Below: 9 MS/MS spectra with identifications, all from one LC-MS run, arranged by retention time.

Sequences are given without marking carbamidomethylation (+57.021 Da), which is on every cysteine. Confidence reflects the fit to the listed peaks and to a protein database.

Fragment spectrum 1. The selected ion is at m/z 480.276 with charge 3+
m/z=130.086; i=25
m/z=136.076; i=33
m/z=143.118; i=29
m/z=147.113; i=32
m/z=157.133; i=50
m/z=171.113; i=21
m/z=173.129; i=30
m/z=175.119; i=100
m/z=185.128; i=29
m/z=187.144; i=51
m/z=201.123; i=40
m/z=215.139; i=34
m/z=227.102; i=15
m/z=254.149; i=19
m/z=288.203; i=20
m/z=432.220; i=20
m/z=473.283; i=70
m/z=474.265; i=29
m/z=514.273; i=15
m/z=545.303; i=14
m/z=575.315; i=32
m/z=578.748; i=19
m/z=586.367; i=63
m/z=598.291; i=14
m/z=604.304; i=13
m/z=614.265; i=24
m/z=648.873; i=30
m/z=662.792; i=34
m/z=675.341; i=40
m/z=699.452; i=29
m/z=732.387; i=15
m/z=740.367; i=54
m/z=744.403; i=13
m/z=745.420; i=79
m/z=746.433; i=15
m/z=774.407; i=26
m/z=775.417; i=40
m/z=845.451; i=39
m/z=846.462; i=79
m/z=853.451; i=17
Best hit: SAARQPEIIGQLR - confident
Assignments:
  175.119 y1
  288.203 y2
  473.283 y4
  514.273 b5
  586.367 y5
  699.452 y6
  740.367 b7
  853.451 b8

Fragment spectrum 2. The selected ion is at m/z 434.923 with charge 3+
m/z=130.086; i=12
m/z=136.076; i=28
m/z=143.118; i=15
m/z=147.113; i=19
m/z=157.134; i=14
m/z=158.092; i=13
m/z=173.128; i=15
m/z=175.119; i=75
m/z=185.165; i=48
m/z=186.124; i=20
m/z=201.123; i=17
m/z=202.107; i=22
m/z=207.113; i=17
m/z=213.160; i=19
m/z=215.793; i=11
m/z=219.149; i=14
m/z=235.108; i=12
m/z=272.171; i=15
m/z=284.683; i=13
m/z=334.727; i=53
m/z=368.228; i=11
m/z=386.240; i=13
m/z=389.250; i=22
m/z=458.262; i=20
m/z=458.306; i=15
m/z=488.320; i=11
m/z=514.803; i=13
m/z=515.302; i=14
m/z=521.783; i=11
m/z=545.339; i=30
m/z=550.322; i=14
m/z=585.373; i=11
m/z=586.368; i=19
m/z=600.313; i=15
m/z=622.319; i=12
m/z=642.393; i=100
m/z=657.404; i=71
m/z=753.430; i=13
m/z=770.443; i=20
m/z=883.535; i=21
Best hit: FSGKLQPGVTLR - confident
Assignments:
  158.092 y1-NH3
  173.128 VT-CO internal
  175.119 y1
  186.124 y3-H2O²⁺
  201.123 VT internal
  207.113 a2
  235.108 b2
  386.240 SGKL internal
  389.250 y3
  488.320 y4
  515.302 b5-H2O
  545.339 y5
  642.393 y6
  753.430 y7-NH3
  883.535 y8

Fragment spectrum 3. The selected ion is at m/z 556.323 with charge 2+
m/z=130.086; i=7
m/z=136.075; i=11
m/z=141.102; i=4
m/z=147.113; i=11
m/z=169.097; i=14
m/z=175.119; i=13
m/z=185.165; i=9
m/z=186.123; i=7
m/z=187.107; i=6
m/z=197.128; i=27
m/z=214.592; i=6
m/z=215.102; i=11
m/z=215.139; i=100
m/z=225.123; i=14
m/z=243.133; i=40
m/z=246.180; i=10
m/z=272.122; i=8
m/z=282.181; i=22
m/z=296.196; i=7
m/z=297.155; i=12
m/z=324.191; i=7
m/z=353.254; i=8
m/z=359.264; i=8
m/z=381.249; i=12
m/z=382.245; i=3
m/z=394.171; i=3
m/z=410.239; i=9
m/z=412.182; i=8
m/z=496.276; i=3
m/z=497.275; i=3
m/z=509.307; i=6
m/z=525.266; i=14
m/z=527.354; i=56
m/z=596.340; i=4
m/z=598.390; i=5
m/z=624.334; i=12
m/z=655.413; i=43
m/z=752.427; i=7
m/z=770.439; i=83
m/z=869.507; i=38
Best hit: ELVDGAPGIIK - confident
Assignments:
  130.086 y1-NH3
  141.102 AP-CO internal
  147.113 y1
  169.097 AP internal
  187.107 VD-CO internal
  215.102 VD internal
  215.139 a2
  225.123 b2-H2O
  243.133 b2
  272.122 VDG internal
  324.191 b3-H2O
  381.249 PGII internal
  527.354 y5
  598.390 y6
  655.413 y7
  752.427 y8-H2O
  770.439 y8
  869.507 y9

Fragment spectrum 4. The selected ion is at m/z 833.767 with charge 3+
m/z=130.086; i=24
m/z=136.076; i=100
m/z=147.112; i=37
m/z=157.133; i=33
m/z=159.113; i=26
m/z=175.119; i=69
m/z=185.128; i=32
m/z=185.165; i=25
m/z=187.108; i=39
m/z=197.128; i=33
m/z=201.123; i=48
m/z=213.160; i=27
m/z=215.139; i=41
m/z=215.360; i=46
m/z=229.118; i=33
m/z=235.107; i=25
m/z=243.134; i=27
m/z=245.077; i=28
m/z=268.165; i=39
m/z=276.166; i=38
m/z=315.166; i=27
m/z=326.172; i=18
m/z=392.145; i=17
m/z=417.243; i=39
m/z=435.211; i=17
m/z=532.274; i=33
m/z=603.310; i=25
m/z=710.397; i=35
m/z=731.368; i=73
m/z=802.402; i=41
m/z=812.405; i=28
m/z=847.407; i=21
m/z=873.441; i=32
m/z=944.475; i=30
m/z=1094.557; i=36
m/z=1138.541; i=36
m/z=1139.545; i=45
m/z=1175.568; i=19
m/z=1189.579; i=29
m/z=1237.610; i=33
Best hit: AIEEEFGVTAAAPVAVAAAGAADAGAAK - fairly confident
Assignments:
  130.086 y1-NH3
  147.112 y1
  157.133 a2
  185.128 b2
  201.123 y2-NH3
  268.165 APV internal
  315.166 TAAA internal
  417.243 y5
  532.274 y6
  603.310 y7
  731.368 y9
  802.402 y10
  873.441 y11
  944.475 y12
  1189.579 b12

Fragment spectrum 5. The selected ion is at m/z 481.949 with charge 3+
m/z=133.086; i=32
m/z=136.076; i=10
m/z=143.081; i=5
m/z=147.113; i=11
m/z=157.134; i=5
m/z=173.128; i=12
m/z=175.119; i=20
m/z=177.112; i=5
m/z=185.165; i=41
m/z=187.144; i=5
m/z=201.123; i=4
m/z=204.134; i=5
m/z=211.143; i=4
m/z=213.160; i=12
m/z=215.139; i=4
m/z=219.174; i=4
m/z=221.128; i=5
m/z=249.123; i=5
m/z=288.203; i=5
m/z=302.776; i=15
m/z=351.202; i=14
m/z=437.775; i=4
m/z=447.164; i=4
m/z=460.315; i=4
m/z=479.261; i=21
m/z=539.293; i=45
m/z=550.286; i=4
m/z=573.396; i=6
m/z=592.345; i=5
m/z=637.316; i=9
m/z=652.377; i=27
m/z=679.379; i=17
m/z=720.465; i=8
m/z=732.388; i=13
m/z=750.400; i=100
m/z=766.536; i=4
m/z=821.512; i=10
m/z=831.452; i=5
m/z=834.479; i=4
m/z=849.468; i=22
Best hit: LRPGDILSLGAFGK - confident
Assignments:
  147.113 y1
  175.119 b3-H2O²⁺
  204.134 y2
  351.202 y3
  479.261 y5
  539.293 b5
  592.345 y6
  652.377 b6
  679.379 y7
  834.479 b8-H2O

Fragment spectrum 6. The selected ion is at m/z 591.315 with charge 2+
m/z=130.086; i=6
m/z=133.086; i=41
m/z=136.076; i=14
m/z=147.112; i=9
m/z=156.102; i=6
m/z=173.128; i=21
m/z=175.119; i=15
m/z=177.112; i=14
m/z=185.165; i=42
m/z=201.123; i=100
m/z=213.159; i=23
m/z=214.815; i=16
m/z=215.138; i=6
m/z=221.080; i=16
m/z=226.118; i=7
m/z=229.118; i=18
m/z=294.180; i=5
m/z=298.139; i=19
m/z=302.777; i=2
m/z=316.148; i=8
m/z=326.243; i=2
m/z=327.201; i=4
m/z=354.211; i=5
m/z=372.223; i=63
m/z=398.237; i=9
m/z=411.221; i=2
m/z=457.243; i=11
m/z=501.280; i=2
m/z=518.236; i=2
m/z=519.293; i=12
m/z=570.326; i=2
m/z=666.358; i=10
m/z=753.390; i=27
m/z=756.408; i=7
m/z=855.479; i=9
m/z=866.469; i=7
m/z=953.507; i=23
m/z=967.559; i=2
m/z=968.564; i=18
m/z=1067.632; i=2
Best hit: DISLSFFPGAK - confident
Assignments:
  130.086 y1-NH3
  147.112 y1
  201.123 a2
  226.118 PGA internal
  229.118 b2
  298.139 b3-H2O
  316.148 b3
  354.211 y4-H2O
  372.223 y4
  411.221 b4-H2O
  519.293 y5
  666.358 y6
  753.390 y7
  866.469 y8
  953.507 y9

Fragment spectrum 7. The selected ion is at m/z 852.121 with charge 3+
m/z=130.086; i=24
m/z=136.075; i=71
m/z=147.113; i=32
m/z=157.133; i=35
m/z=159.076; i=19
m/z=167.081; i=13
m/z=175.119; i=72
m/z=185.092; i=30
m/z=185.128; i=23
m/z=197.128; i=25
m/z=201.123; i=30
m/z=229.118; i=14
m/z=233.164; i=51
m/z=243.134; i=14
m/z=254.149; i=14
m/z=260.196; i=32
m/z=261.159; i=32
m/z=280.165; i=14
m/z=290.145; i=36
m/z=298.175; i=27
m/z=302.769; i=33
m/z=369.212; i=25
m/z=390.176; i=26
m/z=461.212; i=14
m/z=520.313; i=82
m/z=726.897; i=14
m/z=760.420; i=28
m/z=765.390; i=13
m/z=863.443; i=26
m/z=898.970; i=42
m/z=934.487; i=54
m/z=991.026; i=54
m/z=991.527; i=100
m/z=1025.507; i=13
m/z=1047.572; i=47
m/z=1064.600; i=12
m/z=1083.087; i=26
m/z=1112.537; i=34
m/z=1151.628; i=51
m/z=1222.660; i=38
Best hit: FNQAIIAAGSEPVRLPFLPQDDR - fairly confident
Assignments:
  175.119 y1
  290.145 y2
  390.176 b3
  461.212 b4
  726.897 y12²⁺
  863.443 y15²⁺
  898.970 y16²⁺
  934.487 y17²⁺
  991.026 y18²⁺
  991.527 y18²⁺+i
  1047.572 y19²⁺
  1083.087 y20²⁺

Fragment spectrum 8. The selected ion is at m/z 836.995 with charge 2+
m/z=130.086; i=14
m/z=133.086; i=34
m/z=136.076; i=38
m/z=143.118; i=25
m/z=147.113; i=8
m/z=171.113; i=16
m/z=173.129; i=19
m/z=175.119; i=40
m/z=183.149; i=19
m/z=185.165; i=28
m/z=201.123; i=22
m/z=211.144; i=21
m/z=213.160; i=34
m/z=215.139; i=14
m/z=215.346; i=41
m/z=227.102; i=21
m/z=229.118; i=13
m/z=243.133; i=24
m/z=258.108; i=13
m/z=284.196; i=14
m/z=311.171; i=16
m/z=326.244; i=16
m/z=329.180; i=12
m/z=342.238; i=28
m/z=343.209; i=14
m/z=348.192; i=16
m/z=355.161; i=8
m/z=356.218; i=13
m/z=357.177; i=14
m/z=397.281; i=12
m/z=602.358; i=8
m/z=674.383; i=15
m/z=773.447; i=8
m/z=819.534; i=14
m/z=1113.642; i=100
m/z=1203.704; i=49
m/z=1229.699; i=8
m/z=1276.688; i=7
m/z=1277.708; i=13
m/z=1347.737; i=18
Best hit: LVIAYPLYNLGIPAR - fairly confident
Assignments:
  136.076 imm. Y
  175.119 y1
  185.165 a2
  213.160 b2
  284.196 VIA internal
  326.244 b3
  343.209 y3
  348.192 IAY internal
  397.281 b4
  1113.642 y10
  1347.737 y12

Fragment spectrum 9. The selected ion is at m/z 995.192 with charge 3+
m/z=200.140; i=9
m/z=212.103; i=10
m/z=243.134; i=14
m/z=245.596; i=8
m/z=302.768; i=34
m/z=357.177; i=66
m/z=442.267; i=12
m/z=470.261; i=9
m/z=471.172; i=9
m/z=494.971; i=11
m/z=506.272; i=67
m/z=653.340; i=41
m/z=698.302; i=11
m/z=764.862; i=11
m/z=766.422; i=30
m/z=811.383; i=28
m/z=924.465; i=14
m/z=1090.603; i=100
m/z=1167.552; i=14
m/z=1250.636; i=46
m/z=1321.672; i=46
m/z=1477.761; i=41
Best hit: LENIPEEDVQLLLGVACPNILFPYAR - fairly confident
Assignments:
  212.103 PN internal
  243.134 b2
  357.177 b3
  442.267 a4
  470.261 b4
  471.172 PEED internal
  506.272 y4
  653.340 y5
  698.302 PEEDVQ internal
  766.422 y6
  1090.603 y9
  1167.552 b10
  1250.636 y10
  1321.672 y11
  1477.761 y13

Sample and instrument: The protease used was trypsin. Note that the instrument was Q Exactive.